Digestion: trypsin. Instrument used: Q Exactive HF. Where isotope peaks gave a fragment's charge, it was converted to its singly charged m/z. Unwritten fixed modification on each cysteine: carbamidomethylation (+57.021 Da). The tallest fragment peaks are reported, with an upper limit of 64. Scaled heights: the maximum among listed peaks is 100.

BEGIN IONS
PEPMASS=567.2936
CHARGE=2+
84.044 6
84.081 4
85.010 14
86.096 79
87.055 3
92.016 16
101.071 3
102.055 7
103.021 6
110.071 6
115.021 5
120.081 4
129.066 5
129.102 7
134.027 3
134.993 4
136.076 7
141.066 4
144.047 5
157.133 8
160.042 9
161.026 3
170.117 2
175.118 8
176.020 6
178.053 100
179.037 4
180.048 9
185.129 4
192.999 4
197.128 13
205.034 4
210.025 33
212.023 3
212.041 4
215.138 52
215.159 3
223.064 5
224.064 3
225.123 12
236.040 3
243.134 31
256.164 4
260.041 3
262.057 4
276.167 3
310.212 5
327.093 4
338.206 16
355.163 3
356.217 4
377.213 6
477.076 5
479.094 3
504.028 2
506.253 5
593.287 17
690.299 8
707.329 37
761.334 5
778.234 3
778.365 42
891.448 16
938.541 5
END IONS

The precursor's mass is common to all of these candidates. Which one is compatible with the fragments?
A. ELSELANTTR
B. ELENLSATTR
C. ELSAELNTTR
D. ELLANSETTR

D, namely ELLANSETTR. Matched ions (b and y): 5 for A, 5 for B, 5 for C and 10 for D.

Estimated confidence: 99%
Matched peaks:
175.12	y1
276.17	y2
377.21	y3
506.25	y4
593.29	y5
707.33	y6
778.37	y7
891.45	y8
243.13	b2
356.22	b3
690.30	y6-NH3
761.33	y7-NH3
225.12	b2-H2O
338.21	b3-H2O
102.06	a1
215.14	a2
157.13	int(LA-CO)
185.13	int(LA)
84.04	imm E-H2O
86.10	imm L/I
87.06	imm N